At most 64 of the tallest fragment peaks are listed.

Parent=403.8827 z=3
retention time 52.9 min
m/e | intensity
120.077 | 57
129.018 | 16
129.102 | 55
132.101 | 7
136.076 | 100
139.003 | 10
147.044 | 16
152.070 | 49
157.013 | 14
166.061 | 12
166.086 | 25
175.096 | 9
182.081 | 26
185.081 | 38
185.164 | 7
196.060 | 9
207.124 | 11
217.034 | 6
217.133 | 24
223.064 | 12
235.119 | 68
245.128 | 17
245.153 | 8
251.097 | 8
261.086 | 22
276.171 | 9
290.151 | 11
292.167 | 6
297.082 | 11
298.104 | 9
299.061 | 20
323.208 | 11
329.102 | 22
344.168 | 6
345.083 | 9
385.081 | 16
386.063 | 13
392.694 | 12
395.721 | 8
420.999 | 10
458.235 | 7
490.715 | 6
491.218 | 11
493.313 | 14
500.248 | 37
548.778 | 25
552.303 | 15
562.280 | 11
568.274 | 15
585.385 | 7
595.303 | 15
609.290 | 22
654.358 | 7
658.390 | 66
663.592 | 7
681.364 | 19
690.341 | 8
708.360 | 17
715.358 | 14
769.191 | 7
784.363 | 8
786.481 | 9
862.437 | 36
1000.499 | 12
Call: LPHFYKELY
Estimated probability: 99%
Elemental formula: C61H84N12O14; Bond coverage: 7 of 8; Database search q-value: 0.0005; Source protein: Tudor domain-containing protein 7 (TDRD7, Q8NHU6); Location: 257-265; Residues whose order the peaks leave open: K6-E7
Explained peaks: imm. Y (136.08), y(1)+ (182.08), b(7)++ (458.24), y(7)++ (500.25), y(8)++ (548.78), y(4)+ (552.30), internal-FYKE (568.27), y(5)+ (715.36), y(6)+ (862.44)

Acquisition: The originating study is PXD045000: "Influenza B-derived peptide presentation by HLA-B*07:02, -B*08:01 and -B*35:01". Species: Homo sapiens. Sample details: strain: C1R.B*35:01; material: B-lymphoblastoid cells; genotype: transfected with HLA-B*35:01; treatment: uninfected; extract: HLA class I peptides immunopurified with W6/32 antibody; fraction: pool 4. Undigested sample; no protease applied. Mass spectrometer: Q Exactive.